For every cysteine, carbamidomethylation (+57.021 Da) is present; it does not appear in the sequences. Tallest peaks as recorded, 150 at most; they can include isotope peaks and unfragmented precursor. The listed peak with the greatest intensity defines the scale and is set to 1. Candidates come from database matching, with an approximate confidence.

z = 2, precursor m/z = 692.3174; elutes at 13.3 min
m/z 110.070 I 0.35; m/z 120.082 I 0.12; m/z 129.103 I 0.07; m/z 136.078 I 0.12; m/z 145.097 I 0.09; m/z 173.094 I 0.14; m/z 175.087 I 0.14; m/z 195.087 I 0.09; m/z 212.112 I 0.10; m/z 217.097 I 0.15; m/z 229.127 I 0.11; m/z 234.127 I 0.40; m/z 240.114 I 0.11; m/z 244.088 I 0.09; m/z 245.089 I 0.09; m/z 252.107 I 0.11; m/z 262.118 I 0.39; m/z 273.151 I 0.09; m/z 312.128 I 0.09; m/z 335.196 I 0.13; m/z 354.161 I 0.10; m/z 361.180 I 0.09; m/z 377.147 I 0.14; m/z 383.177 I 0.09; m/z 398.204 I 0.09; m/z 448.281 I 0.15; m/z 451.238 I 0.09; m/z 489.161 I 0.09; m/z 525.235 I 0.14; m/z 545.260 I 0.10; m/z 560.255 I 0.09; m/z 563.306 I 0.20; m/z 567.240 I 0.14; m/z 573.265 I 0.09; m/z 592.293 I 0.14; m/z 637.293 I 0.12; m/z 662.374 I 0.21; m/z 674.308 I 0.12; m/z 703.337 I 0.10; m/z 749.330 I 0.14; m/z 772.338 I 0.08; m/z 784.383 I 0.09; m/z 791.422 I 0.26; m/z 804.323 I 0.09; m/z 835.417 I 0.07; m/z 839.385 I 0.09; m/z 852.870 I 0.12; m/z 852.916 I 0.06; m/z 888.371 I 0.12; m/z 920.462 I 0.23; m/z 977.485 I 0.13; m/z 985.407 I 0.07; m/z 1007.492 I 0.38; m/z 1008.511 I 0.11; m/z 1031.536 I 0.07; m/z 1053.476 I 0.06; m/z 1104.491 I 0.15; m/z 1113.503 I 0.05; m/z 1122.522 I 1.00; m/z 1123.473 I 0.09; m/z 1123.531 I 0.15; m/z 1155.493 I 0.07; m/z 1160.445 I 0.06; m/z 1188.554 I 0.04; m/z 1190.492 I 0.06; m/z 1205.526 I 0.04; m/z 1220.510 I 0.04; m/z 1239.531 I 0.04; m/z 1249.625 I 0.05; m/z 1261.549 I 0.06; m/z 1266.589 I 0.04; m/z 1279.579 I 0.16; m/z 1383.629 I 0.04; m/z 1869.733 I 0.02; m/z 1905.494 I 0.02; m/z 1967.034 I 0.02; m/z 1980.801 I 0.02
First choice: NFDSEEVDLTSK
Chance of being right: 99%
Modified residues: none; Elemental formula: C58H90N14O25; Matched intensity: 41%; Cleavages seen: 8 of 11; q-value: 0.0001; Observed mass: 1382.620 Da; Order not shown by the fragments: N1-F2, T10-K12
Identified fragments: 120.082 -> imm F; 129.103 -> y1-H2O; 234.127 -> a2; 262.118 -> b2; 335.196 -> y3; 377.147 -> b3; 448.281 -> y4; 563.306 -> y5; 662.374 -> y6; 791.422 -> y7; 920.462 -> y8; 1007.492 -> y9; 1122.522 -> y10; 1123.531 -> y10 iso1; 1220.510 -> b11-NH3; 1383.629 -> p

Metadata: Conditions of this sample: organism: Hordeum vulgare; strain: Golden Promise; material: embryo; extract: phosphopeptide enrichment (HAMMOC, titania). Proteolysis was carried out with trypsin. MS/MS acquired on TripleTOF 5600.